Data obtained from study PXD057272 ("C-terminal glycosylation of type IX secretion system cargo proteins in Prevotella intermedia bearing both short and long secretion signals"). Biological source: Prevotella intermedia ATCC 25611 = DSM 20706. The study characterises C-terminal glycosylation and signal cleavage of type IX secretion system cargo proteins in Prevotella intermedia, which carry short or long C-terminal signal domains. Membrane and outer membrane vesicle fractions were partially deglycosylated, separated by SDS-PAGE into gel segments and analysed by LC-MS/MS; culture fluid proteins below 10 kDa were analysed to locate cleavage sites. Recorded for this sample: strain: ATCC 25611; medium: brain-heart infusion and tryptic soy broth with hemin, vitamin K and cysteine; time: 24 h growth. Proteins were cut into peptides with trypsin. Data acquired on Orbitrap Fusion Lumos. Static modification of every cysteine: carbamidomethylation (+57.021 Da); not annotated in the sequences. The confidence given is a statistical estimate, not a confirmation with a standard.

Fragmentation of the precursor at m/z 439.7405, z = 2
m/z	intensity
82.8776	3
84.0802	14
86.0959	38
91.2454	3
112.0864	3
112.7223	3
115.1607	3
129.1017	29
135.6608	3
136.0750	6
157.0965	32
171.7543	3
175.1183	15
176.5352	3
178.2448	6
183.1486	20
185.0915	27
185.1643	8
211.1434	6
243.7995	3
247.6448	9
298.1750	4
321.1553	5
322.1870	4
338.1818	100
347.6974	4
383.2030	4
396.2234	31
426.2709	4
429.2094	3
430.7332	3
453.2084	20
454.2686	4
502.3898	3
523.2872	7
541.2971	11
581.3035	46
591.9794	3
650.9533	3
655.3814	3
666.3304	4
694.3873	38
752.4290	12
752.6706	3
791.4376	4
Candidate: LPSKDYR
Conf.: firm, 99%
Elemental formula: C39H63N11O12 | Calculated monoisotopic mass: 877.4658 Da | Matched intensity: 65% | Bonds covered: 5 of 6 | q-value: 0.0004 | Cleavage: one end was not made by the enzyme
Annotated peaks: [(84.0802, "imm(K-NH3)"), (86.0959, "imm(L/I)"), (112.0864, "imm(R-NH3)"), (136.0750, "imm(Y)"), (157.0965, "internal-PS-CO"), (175.1183, "y(1)+"), (183.1486, "a(2)+"), (185.0915, "internal-PS"), (211.1434, "b(2)+"), (298.1750, "b(3)+"), (321.1553, "y(2)-NH3+"), (338.1818, "y(2)+"), (426.2709, "b(4)+"), (430.7332, "precursor-H2O++"), (453.2084, "y(3)+"), (523.2872, "b(5)-H2O+"), (541.2971, "b(5)+"), (581.3035, "y(4)+")]